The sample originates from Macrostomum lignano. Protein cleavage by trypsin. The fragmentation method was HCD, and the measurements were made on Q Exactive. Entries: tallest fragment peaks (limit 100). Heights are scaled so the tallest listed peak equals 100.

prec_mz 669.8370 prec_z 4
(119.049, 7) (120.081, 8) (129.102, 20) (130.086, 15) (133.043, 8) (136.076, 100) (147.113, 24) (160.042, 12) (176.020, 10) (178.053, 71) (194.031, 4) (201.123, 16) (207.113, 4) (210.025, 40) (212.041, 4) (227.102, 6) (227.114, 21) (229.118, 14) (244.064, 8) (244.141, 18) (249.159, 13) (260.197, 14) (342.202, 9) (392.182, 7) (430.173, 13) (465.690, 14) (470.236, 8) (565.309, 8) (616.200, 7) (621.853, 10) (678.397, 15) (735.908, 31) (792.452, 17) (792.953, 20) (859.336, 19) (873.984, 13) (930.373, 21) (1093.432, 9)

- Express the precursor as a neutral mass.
  2675.319 Da, which is the difference m/z − 1.00728 multiplied by 4.

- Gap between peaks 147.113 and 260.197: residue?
  The peaks are 113.084 apart, matching leucine or isoleucine (L/I) with residue mass 113.084.

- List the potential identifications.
  SRPEC(cam)NDAYIDLLSPRQC(cam)LQIK 99%

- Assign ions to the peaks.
  y1-H2O (129.102), y1-NH3 (130.086), immonium C(cam) (133.043), immonium Y (136.076), y1 (147.113), int LS (201.123), int PE (227.102), b2-NH3 (227.114), int ID (229.118), b2 (244.141), y2 (260.197), int IDL (342.202), int YID (392.182), b7^2 (430.173), b8^2 (465.690), b4 (470.236), y9^2 (565.309), int PEC(cam)ND (616.200), y10^2 (621.853), y11^2 (678.397), y12^2 (735.908), y13^2 (792.452), y13^2+i (792.953), b7 (859.336), y14^2 (873.984), b8 (930.373), b9 (1093.432)

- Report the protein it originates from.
  VWFA domain-containing protein (A0A1I8G8D6), residues 3407 to 3428; number of other genes with the same peptide: 2.

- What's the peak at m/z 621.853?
  m/z 621.853 is identified as y10^2, representing the last 10 residues (LSPRQCLQIK), charge 2+.

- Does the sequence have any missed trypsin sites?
  1, on the C-terminal side of R16.